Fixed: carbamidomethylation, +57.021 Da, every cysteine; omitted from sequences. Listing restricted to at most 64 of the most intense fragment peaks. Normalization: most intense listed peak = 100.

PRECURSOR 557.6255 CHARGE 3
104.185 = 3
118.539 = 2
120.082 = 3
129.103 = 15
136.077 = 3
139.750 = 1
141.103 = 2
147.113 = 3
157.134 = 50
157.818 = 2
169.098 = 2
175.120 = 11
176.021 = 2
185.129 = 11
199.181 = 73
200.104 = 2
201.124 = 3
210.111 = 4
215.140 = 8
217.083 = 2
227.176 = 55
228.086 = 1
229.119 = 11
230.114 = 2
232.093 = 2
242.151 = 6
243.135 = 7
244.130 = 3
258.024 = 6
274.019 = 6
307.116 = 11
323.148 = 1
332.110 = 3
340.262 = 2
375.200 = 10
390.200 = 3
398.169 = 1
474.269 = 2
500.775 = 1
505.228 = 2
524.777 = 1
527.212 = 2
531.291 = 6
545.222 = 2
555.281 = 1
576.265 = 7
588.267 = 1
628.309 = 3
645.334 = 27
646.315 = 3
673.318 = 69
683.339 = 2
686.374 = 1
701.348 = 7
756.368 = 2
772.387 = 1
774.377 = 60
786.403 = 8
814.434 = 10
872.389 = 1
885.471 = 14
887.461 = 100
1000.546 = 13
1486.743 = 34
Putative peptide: AIGASEDKLIPADNEK
Estimated confidence: 0.99
Next best: nothing close
PTMs: none
Monoisotopic mass: 1669.8523 Da
Mass error: +1.4 ppm
Protein: Dihydrolipoyllysine-residue acetyltransferase component of pyruvate dehydrogenase complex, mitochondrial (Dlat, Q8BMF4)
Organism: Mus musculus
Measured neutral mass: 1669.855 Da
Marked peaks:
104.185 = 3 none
118.539 = 2 none
120.082 = 3 none
129.103 = 15 y1-H2O
136.077 = 3 none
139.750 = 1 none
141.103 = 2 none
147.113 = 3 y1
157.134 = 50 a2
157.818 = 2 none
169.098 = 2 none
175.120 = 11 none
176.021 = 2 none
185.129 = 11 b2
199.181 = 73 none
200.104 = 2 none
201.124 = 3 none
210.111 = 4 none
215.140 = 8 none
217.083 = 2 none
227.176 = 55 none
228.086 = 1 none
229.119 = 11 none
230.114 = 2 none
232.093 = 2 none
242.151 = 6 b3
243.135 = 7 none
244.130 = 3 none
258.024 = 6 none
274.019 = 6 none
307.116 = 11 none
323.148 = 1 none
332.110 = 3 SED internal
340.262 = 2 none
375.200 = 10 none
390.200 = 3 y3
398.169 = 1 PADN internal
474.269 = 2 none
500.775 = 1 none
505.228 = 2 y4
524.777 = 1 none
527.212 = 2 PADNE internal
531.291 = 6 none
545.222 = 2 none
555.281 = 1 none
576.265 = 7 y5
588.267 = 1 none
628.309 = 3 none
645.334 = 27 none
646.315 = 3 none
673.318 = 69 y6
683.339 = 2 none
686.374 = 1 none
701.348 = 7 none
756.368 = 2 none
772.387 = 1 b8
774.377 = 60 none
786.403 = 8 y7
814.434 = 10 none
872.389 = 1 none
885.471 = 14 b9
887.461 = 100 none
1000.546 = 13 none
1486.743 = 34 y14

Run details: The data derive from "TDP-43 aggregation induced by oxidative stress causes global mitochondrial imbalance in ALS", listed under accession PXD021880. Sample from Mus musculus. enzyme=trypsin. The mass spectrometer was Q Exactive HF. Where isotope peaks gave a fragment's charge, it was converted to its singly charged m/z.